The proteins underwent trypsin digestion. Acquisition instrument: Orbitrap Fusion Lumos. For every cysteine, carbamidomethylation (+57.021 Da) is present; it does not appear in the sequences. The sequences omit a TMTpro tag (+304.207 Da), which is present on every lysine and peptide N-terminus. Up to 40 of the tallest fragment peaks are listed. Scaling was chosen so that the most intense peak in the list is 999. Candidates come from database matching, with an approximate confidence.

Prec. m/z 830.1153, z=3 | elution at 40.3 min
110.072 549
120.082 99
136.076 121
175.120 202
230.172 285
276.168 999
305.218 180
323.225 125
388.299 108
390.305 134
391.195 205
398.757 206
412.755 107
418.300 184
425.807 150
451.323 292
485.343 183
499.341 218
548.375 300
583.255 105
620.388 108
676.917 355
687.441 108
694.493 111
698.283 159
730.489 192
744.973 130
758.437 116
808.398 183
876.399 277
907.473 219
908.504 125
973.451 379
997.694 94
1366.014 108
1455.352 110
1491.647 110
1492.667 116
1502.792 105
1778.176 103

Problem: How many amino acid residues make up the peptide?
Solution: Residues: 16.

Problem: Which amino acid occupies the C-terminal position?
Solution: That is arginine (R).

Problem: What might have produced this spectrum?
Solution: LKFPSGNYPPCLDDTR (secure, 99%)

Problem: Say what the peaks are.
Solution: 120.08 (F immonium) | 136.08 (Y immonium) | 175.12 (y1+) | 276.17 (y2+) | 305.22 (cleaved tag) | 390.31 (a1+) | 391.20 (y3+) | 418.30 (b1+) | 425.81 (b2++) | 499.34 (b3++) | 583.26 (internal PPCLD) | 676.92 (b7++) | 698.28 (internal PPCLDD) | 758.44 (b8++) | 876.40 (y7+) | 973.45 (y8+) | 1491.65 (y13+)